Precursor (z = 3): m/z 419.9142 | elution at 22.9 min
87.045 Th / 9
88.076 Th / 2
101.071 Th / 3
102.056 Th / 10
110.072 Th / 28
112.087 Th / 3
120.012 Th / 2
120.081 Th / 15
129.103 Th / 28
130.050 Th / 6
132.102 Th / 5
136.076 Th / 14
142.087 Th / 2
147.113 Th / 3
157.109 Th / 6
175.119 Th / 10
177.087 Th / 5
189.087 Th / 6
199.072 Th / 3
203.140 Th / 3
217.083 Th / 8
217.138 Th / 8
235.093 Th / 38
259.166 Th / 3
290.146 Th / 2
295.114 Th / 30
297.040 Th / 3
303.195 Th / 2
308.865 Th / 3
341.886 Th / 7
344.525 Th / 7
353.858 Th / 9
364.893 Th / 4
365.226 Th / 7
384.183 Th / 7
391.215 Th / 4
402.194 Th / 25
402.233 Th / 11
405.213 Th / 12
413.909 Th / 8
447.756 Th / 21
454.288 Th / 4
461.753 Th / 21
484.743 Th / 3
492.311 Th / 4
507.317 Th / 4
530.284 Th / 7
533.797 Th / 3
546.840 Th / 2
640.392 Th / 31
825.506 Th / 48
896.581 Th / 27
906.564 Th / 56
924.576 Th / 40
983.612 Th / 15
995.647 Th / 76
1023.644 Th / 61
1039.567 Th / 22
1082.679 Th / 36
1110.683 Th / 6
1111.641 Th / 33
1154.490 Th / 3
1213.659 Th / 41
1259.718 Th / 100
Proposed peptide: RRIVDGKVVSE (confidence 99%)
Mods: none; Theoretical neutral mass: 1256.7201 Da; Mass error: +0.5 ppm; Explained intensity: 45%; Cleavages seen: 6 of 10; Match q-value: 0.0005; Species: Homo sapiens; Observed mass: 1256.721 Da; Order taken from the database: I3-D5, G6-K7
Identified fragments:
235.093 y2 +SE
157.109 b2 2+ +RR
640.392 b5 +IVD
825.506 b7 +GK
924.576 b8 +V
1023.644 b9 +V
1110.683 b10 +S
130.050 y1-H2O
217.083 y2-H2O
906.564 b8-H2O
546.840 b10-H2O 2+
896.581 a8
995.647 a9
1082.679 a10
413.909 precursor-H2O 3+
102.056 imm(E)
112.087 imm(R-NH3)

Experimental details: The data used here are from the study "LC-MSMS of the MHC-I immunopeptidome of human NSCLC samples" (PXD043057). Biological source: Homo sapiens. Sample conditions: material: lung tumor tissue; clinical group: non-small cell lung carcinoma; extract: MHC class I immunoprecipitation (W6/32), eluted peptides. No enzymatic digestion preceded the measurement of these peptides. These spectra were measured on orbitrap.